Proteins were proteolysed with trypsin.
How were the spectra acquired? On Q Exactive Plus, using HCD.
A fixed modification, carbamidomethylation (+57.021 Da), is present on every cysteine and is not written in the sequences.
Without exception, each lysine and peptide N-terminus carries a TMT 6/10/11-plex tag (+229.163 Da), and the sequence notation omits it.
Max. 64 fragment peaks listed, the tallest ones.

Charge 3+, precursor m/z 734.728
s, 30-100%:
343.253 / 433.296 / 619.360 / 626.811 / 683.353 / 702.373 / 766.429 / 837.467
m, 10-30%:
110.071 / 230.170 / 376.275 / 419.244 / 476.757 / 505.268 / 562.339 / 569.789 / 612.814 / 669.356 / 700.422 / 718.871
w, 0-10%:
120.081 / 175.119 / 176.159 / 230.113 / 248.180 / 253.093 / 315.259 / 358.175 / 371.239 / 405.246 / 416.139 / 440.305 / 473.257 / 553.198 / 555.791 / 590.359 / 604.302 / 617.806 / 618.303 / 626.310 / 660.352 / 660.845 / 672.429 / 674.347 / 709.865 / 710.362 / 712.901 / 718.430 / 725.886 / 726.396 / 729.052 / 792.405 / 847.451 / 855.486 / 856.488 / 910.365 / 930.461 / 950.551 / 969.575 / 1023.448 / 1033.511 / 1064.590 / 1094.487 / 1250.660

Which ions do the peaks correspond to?
376.275	y1+
433.296	y2+
562.339	y3+
619.360	y4+
766.429	y5+
950.551	y7+
1064.590	y8+
1250.660	y10+
930.461	y15++
343.253	b1+
440.305	b2+
700.422	b4+
419.244	b5++
476.757	b6++
505.268	b7++
569.789	b8++
626.811	b9++
683.353	b10++
718.871	b11++
792.405	b12++
617.806	b9-H2O++
618.303	b9-NH3++
674.347	b10-H2O++
709.865	b11-H2O++
710.362	b11-NH3++
315.259	a1+
672.429	a4+
729.052	prec-NH3+++
253.093	int. HD
358.175	int. PPY
416.139	int. DGEN
110.071	imm(H)
120.081	imm(F)
230.170	tag ion

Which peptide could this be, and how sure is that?
#1 LPPYHDGENIAFGEGK (99%)